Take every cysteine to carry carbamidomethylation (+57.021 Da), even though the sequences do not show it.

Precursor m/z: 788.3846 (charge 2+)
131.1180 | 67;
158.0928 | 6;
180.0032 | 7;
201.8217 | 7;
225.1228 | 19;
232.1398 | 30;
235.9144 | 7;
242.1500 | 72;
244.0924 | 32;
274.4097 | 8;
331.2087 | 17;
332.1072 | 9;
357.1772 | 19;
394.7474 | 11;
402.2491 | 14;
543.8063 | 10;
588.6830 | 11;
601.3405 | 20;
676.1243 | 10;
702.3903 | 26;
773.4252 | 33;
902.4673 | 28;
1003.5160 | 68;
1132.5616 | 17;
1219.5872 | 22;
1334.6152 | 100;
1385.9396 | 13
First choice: LQDSETEATAQAVGR
Posterior probability: 0.99
Chemical formula: C63H106N20O27
Bond coverage: 11 of 14
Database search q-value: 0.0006
Ion assignments:
131.1180 | 67 = unassigned;
158.0928 | 6 = y1-NH3;
180.0032 | 7 = unassigned;
201.8217 | 7 = unassigned;
225.1228 | 19 = b2-NH3;
232.1398 | 30 = y2;
235.9144 | 7 = unassigned;
242.1500 | 72 = b2;
244.0924 | 32 = internal QD;
274.4097 | 8 = unassigned;
331.2087 | 17 = y3;
332.1072 | 9 = internal DSE;
357.1772 | 19 = b3;
394.7474 | 11 = unassigned;
402.2491 | 14 = y4;
543.8063 | 10 = unassigned;
588.6830 | 11 = unassigned;
601.3405 | 20 = y6;
676.1243 | 10 = unassigned;
702.3903 | 26 = y7;
773.4252 | 33 = y8;
902.4673 | 28 = y9;
1003.5160 | 68 = y10;
1132.5616 | 17 = y11;
1219.5872 | 22 = y12;
1334.6152 | 100 = y13;
1385.9396 | 13 = unassigned

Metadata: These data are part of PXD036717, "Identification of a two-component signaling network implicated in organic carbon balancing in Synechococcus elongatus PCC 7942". The sample under study is from Synechococcus elongatus PCC 7942 = FACHB-805. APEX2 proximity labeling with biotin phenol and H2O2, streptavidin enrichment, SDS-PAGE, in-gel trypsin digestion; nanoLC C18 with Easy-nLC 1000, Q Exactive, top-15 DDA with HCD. Recorded for this sample: strain: PCC 7942; material: cells; genotype: sucrose export strain (CscB-SPS); extract: streptavidin-enriched biotinylated proteins; comparison: RpaA-APEX2 bait versus parent strain without fusion. The peptides result from digestion with trypsin. Instrument = Q Exactive. Charge deconvolution was applied to those fragments whose charge was readable.